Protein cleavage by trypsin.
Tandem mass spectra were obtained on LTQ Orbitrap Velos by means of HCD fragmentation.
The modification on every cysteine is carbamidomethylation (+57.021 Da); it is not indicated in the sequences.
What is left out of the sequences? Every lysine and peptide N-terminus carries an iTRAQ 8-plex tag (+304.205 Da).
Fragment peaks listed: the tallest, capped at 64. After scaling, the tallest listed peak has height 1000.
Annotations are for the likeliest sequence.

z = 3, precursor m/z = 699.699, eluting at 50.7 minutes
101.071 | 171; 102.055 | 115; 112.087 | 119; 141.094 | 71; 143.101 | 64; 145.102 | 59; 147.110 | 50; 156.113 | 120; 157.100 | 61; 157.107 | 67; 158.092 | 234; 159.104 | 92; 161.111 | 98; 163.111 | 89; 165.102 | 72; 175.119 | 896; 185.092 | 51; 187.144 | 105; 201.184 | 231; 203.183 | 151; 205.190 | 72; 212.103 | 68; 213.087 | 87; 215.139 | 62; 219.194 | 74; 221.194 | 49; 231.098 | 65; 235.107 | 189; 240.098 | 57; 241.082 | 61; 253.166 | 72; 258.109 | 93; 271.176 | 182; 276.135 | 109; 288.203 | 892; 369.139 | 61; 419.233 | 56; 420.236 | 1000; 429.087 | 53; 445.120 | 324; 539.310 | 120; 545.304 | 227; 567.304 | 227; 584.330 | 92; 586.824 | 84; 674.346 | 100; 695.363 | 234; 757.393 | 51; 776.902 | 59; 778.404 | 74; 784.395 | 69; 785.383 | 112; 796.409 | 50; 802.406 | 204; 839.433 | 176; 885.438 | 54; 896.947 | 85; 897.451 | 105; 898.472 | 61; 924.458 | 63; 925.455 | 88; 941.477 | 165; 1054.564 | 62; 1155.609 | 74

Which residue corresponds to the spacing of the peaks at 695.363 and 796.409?
Measured gap 101.046 versus residue mass 101.048: a match to threonine (T).

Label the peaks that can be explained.
175.119 -> y1, 288.203 -> y2, 545.304 -> y4, 674.346 -> y5, 802.406 -> y6, 586.824 -> y9²⁺, 839.433 -> y13²⁺, 420.236 -> b1, 567.304 -> b2, 695.363 -> b3, 796.409 -> b4, 925.455 -> b5, 776.902 -> b10²⁺, 157.107 -> y1-H2O, 158.092 -> y1-NH3, 271.176 -> y2-NH3, 784.395 -> y6-H2O, 785.383 -> y6-NH3, 941.477 -> y7-NH3, 1054.564 -> y8-NH3, 1155.609 -> y9-NH3, 757.393 -> y12-NH3²⁺, 778.404 -> b4-H2O, 896.947 -> b12-NH3²⁺, 539.310 -> a2, 897.451 -> a5, 187.144 -> internal TI-CO, 213.087 -> internal TE-H2O, 215.139 -> internal TI, 231.098 -> internal TE, 240.098 -> internal QE-H2O, 258.109 -> internal QE, 276.135 -> internal FQ, 101.071 -> imm. Q, 102.055 -> imm. E, 112.087 -> imm. R-NH3

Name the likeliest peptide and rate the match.
1) DFQTETIRQEQELR 0.99

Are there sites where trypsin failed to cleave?
The chain stayed uncut after R8, which makes 1.

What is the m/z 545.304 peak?
It is y4 at m/z 545.304: the last 4 residues (QELR), charge 1+.

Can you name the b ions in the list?
b1, b2, b3, b4, b5 and b10.

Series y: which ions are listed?
y1, y2, y4, y5, y6, y9 and y13.